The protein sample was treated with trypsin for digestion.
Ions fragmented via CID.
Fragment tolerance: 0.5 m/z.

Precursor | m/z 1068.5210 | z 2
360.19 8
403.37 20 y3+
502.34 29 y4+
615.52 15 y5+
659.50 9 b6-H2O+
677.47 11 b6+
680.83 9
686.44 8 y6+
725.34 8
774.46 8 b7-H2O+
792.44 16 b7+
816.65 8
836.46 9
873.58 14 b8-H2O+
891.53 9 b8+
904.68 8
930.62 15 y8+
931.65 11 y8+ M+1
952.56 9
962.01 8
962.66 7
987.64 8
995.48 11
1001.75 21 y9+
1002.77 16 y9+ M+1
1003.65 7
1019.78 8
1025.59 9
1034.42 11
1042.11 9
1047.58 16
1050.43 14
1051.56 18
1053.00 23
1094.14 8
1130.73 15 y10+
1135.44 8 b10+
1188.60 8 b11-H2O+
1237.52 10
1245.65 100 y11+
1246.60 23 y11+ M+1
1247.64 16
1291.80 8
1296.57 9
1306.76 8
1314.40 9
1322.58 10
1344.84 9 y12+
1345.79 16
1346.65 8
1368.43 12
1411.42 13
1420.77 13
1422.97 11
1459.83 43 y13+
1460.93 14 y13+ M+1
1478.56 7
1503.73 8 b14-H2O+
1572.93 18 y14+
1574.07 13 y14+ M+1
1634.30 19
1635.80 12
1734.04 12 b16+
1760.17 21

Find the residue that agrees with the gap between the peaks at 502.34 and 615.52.
Difference 113.18, in line with leucine or isoleucine (L/I) (residue mass 113.08).

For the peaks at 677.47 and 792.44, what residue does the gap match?
The separation is 114.97, consistent with aspartate (D) at residue mass 115.03.

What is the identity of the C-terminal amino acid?
Arginine [R].

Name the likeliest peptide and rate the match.
1. TLYGELDVDEADEAIVLDR - high

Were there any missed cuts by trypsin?
There are none.

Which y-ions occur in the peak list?
y3, y4, y5, y6, y8, y9, y10, y11, y12, y13 and y14.

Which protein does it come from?
Cell division ATP-binding protein FtsE (PRMUPPPA20_09950, A0AA37MKN5, Xylanibacter ruminicola), residues 48 to 66; number of other genes with the same peptide: 1.